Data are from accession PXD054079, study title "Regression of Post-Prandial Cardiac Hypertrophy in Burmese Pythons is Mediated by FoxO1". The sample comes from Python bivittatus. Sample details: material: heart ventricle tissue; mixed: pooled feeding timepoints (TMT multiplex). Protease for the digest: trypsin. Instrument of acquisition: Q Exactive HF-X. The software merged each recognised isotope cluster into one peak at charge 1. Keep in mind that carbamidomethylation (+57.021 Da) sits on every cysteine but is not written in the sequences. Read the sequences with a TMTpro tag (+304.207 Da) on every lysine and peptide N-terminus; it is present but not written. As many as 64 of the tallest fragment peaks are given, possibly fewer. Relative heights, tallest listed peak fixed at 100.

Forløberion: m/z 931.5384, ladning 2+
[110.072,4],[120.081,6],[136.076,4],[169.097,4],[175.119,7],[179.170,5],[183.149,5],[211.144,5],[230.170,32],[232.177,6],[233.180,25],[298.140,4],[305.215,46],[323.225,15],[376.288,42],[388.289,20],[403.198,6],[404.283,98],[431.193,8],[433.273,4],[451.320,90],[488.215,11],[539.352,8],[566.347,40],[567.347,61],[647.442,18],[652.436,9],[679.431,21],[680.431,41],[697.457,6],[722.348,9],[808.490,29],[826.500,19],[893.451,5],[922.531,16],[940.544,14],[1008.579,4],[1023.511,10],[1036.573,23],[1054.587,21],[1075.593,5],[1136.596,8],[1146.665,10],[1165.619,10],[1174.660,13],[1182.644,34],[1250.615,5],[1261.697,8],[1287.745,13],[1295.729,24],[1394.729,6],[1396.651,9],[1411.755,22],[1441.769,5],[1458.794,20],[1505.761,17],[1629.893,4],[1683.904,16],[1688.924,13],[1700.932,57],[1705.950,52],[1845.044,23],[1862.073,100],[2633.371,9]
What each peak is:
451.320  y1 +K
566.347  y2 +D
679.431  y3 +I
826.500  y4 +F
940.544  y5 +N
1054.587  y6 +N
1182.644  y7 +Q
1295.729  y8 +L
1458.794  y9 +Y
404.283  b1 +V
567.347  b2 +Y
680.431  b3 +L
808.490  b4 +Q
922.531  b5 +N
1036.573  b6 +N
1411.755  b9 +FID
1441.769  y9-NH3
1394.729  b9-NH3
376.288  a1
539.352  a2
652.436  a3
1008.579  a6
1862.073  precursor
120.081  F immonium
136.076  Y immonium
305.215  cleaved tag
Interpretation: VYLQNNFIDK (secure)
Formula: C74[13C]14H138N16[15N]4O23
Monoisotopic mass: 1861.0595 Da
Bonds covered: 9 of 9
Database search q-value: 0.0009
Neutral mass: 1861.062 Da